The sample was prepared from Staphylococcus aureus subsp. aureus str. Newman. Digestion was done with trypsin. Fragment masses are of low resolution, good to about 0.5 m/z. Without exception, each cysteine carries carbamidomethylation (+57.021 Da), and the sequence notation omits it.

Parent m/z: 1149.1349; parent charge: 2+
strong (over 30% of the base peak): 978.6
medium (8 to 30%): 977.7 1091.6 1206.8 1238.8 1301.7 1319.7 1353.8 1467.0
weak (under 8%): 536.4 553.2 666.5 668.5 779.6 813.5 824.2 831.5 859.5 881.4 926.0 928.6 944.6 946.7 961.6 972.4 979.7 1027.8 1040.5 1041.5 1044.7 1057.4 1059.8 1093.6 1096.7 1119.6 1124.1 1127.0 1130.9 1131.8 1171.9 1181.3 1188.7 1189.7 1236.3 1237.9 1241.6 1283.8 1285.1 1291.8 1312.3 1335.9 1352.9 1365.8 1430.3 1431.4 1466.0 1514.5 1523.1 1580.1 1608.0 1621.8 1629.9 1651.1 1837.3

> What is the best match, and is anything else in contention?
LFSIGEALIDFIPNVTNANLK[Label:13C(6)15N(2)]
Confidence in the match: 0.99

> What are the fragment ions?
668.5 = y6, 813.5 = b8-18, 831.5 = b8, 944.6 = b9, 961.6 = y9-17, 978.6 = y9, 979.7 = y9 isotope, 1041.5 = b10-18, 1059.8 = b10, 1091.6 = y10, 1188.7 = b11-18, 1189.7 = b11-18 isotope, 1206.8 = b11, 1238.8 = y11, 1291.8 = a12, 1301.7 = b12-18, 1319.7 = b12, 1353.8 = y12, 1467.0 = y13, 1580.1 = y14, 1629.9 = b15, 1651.1 = y15